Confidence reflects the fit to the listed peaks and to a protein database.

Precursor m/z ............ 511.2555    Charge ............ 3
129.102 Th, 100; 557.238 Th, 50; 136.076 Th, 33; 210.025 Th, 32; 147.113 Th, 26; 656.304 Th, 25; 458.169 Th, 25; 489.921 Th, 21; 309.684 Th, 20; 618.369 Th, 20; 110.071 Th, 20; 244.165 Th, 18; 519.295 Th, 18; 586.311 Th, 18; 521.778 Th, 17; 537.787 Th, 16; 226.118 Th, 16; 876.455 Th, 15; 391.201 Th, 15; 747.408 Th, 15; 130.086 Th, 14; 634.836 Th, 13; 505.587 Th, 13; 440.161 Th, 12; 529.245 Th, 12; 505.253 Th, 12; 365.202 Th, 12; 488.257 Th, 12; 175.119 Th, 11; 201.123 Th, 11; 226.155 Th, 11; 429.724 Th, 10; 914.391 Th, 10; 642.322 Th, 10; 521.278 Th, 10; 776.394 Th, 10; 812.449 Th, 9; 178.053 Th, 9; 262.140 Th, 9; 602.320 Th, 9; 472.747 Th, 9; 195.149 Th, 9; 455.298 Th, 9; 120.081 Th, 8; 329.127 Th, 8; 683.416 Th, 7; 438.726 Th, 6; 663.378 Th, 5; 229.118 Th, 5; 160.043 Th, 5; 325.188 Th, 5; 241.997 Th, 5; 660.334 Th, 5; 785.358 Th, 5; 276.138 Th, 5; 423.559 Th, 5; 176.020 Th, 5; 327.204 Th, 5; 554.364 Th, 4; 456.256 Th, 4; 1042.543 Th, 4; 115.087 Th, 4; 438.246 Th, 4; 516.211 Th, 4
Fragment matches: 129.102 y1-H2O+, 130.086 y1-NH3+, 147.113 y1+, 201.123 EV-CO internal, 226.155 y2-H2O+, 229.118 EV internal, 244.165 y2+, 276.138 KM[+15.9949] internal, 309.684 y5++, 327.204 y3-CH4SO+, 329.127 b3+, 365.202 y6-H2O++, 391.201 y3+, 429.724 y7-H2O++, 438.726 y7++, 440.161 b4-H2O+, 455.298 y4-CH4SO+, 458.169 b4+, 488.257 y8++, 489.921 precursor-CH4SO+++, 505.253 precursor-H2O+++, 505.587 precursor-NH3+++, 519.295 y4+, 529.245 a5+, 537.787 y9++, 554.364 y5-CH4SO+, 557.238 b5+, 602.320 y10++, 618.369 y5+, 656.304 b6+, 747.408 y6+, 785.358 b7+, 812.449 y7-CH4SO+, 876.455 y7+, 914.391 b8+
Proposed peptide: C[+39.9949]GKEVVEEVKM[+15.9949]PK (prob. 70%)
Observed mass: 1530.745 Da

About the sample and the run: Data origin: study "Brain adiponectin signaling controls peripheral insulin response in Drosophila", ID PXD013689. Species of origin: Drosophila melanogaster. The sample: material: whole larvae lysate; extract: anti-Myc immunoprecipitation. Proteins were digested with trypsin. Tandem mass spectra were obtained on Q Exactive.